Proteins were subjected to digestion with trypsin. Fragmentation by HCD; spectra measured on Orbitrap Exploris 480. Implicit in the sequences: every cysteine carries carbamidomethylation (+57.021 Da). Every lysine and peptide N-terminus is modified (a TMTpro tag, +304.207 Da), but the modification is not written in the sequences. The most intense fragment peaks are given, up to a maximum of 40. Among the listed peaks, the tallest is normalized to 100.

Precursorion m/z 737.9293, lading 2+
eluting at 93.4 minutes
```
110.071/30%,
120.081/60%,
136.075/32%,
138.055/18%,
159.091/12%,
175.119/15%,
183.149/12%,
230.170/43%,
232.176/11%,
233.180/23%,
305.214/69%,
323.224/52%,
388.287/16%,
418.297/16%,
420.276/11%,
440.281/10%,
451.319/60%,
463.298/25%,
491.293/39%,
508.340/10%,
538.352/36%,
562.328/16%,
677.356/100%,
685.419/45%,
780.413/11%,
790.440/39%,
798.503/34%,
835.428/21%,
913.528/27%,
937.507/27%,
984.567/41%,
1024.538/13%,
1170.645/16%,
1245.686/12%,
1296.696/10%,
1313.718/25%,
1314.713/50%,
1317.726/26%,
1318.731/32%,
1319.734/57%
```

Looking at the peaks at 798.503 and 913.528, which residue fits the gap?
The distance between the peaks is 115.025, which fits the residue mass of aspartate (D), 115.027.

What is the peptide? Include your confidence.
WADIFSK
Estimated confidence: very strong, 99%

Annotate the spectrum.
b3 (677.356), cleaved tag (305.214), y1 (451.319), imm(F) (120.081), y3 (685.419), y6 (984.567), b1 (491.293), b4 (790.440), y2 (538.352), y4 (798.503), b5 (937.507), y5 (913.528), a1 (463.298), b2 (562.328), b6 (1024.538), imm(W) (159.091)